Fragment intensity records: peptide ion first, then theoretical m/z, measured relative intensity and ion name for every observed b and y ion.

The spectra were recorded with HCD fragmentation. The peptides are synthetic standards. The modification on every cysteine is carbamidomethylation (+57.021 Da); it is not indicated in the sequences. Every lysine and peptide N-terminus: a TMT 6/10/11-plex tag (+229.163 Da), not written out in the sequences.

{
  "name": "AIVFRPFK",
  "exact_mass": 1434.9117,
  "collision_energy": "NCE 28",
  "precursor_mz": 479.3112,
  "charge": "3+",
  "msms": [[301.207, 6, "b1+"], [310.702, 33, "y3++"], [376.276, 21, "y1+"], [408.768, 100, "b5++"], [414.291, 12, "b2+"], [511.821, 8, "y6++"], [513.360, 35, "b3+"], [523.344, 7, "y2+"], [530.829, 11, "b7++"], [568.363, 14, "y7++"], [620.397, 83, "y3+"], [660.428, 12, "b4+"]]
}

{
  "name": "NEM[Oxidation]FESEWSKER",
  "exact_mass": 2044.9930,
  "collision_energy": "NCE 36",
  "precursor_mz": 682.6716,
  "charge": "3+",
  "msms": [[175.119, 89, "y1+"], [304.162, 8, "y2+"], [331.213, 9, "y3++"], [344.213, 36, "b1+"], [374.729, 10, "y4++"], [467.769, 100, "y5++"], [473.256, 55, "b2+"], [532.290, 17, "y6++"], [575.806, 81, "y7++"], [620.291, 23, "b3+"], [640.328, 12, "y8++"], [713.862, 28, "y9++"], [748.451, 17, "y4+"], [767.360, 12, "b4+"], [787.380, 4, "y10++"], [871.927, 5, "b10++"], [896.402, 16, "b5+"], [934.531, 19, "y5+"], [936.448, 13, "b11++"], [983.434, 5, "b6+"], [1063.573, 7, "y6+"], [1112.477, 12, "b7+"], [1150.605, 20, "y7+"], [1279.648, 9, "y8+"], [1426.716, 6, "y9+"]]
}

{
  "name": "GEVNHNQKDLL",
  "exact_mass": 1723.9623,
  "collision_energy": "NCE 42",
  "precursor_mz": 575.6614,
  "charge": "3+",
  "msms": [[132.102, 3, "y1+"], [287.192, 5, "b1+"], [383.706, 20, "b5++"], [416.234, 54, "b2+"], [440.727, 15, "b6++"], [504.757, 4, "b7++"], [515.303, 33, "b3+"], [629.346, 100, "b4+"], [717.471, 11, "y4+"], [766.405, 4, "b5+"], [845.529, 6, "y5+"], [880.447, 3, "b6+"], [959.572, 7, "y6+"]]
}

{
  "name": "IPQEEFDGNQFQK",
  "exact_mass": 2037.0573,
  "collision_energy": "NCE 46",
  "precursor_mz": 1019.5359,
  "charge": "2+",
  "msms": [[343.254, 100, "b1+"], [376.276, 65, "y1+"], [440.307, 4, "b2+"], [504.334, 27, "y2+"], [568.366, 6, "b3+"], [651.403, 14, "y3+"], [697.408, 5, "b4+"], [779.461, 3, "y4+"], [826.451, 3, "b5+"], [893.504, 1, "y5+"], [950.526, 5, "y6+"], [1065.553, 1, "y7+"]]
}